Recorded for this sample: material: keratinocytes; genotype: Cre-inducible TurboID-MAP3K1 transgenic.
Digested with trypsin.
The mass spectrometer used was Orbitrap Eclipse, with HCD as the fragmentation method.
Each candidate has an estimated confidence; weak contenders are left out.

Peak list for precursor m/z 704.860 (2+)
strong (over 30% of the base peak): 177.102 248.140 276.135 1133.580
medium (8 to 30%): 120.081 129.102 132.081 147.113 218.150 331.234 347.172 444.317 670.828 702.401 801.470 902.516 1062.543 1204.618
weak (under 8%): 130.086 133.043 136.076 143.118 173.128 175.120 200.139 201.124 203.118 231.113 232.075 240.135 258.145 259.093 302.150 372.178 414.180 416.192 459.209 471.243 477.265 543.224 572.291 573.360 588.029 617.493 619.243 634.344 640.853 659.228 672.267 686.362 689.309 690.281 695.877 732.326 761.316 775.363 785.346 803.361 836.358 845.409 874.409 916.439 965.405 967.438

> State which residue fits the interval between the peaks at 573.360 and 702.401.
With a residue mass of 129.043, glutamate (E) matches the gap of 129.041.

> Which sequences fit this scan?
1. [Carbamidomethyl]-FAAC[Carbamidomethyl]TVEEILAK (high, 85%)

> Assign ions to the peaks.
imm. F at 120.081 | y(1)-H2O at 129.102 | y(1)-NH3 at 130.086 | imm. C(cam) at 133.043 | y(1) at 147.113 | a(1) at 177.102 | y(2)-H2O at 200.139 | y(2)-NH3 at 201.124 | y(2) at 218.150 | AC[Carbamidomethyl] internal at 232.075 | a(2) at 248.140 | EE internal at 259.093 | b(2) at 276.135 | y(3) at 331.234 | b(3) at 347.172 | EEI internal at 372.178 | y(4) at 444.317 | TVEE internal at 459.209 | VEEI internal at 471.243 | y(5) at 573.360 | b(6)-H2O at 689.309 | y(6) at 702.401 | y(7) at 801.470 | b(7) at 836.358 | y(8) at 902.516 | b(8) at 965.405 | y(9) at 1062.543 | y(10) at 1133.580 | y(11) at 1204.618

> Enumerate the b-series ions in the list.
b2, b3, b7 and b8.

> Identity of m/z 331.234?
Peak at m/z 331.234, assigned y(3): the last 3 residues (LAK), charge 1+.